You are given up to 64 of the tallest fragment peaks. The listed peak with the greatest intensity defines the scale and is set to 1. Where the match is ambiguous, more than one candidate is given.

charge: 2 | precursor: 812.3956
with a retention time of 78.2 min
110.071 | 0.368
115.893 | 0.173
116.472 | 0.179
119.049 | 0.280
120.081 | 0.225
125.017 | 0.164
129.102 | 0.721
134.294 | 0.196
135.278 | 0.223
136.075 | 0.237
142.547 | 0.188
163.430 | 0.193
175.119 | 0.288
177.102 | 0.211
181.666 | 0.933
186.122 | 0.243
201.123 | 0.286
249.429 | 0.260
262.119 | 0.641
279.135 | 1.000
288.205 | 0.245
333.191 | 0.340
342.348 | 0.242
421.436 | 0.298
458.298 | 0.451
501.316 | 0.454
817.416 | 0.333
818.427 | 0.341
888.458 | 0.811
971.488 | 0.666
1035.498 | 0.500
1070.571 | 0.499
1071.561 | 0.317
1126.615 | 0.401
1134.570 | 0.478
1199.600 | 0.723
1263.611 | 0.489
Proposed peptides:
#1 GFGVEVM(+15.99)ANSDNVLR 0.99
Modified residues: oxidation on M7 | Molecular formula: C68H110N20O24S | Theoretical neutral mass: 1622.7723 Da | Error: +2.7 ppm | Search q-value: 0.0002 | Protein: mannose-6-phosphate isomerase (manA, O05898) | Position in protein: 269-283 | Protein's organism: Mycobacterium tuberculosis | Neutral mass: 1622.777 Da
Fragment annotation: imm. F (120.081); y1 (175.119); a2 (177.102); b3 (262.119); y2 (288.205); y4 (501.316); y7 (817.416); y7+i (818.427); y8 (888.458); y9 (1035.498); y10-64 (1070.571); y10 (1134.570); y11-64 (1199.600); y11 (1263.611)

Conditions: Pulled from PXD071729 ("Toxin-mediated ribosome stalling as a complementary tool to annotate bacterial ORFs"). Organism: Mycobacterium tuberculosis H37Rv. Proteins were cut into peptides with trypsin. The instrument in this experiment was Orbitrap Eclipse.